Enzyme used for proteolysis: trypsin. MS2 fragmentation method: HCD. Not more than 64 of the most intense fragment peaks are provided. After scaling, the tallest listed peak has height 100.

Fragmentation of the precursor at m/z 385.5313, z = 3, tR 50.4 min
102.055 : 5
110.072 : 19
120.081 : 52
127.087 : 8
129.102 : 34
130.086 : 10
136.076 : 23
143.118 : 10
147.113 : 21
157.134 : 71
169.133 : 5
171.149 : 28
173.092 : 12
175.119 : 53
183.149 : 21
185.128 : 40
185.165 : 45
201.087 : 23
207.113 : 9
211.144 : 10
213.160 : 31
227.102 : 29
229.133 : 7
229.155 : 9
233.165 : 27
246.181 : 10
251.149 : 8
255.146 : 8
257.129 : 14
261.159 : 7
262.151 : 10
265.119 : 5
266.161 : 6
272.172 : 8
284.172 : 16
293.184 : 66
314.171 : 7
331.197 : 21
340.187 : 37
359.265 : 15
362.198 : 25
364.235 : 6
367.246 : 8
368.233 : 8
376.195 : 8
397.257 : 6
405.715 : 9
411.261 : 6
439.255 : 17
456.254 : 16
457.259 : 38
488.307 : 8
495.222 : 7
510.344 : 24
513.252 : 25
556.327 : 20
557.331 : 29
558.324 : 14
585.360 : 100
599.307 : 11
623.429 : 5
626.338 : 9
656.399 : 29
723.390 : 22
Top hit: SPHLEDLTSR, tentative, 55%
Peak labels: 175.119: y1 | 110.072: Imm-H | 262.151: y2 | 102.055: Imm-E
Likely interfering peptide: VVFSPIHSNR (3+), giving 376.195: y3 | 513.252: y4 | 626.338: y5 | 723.390: y6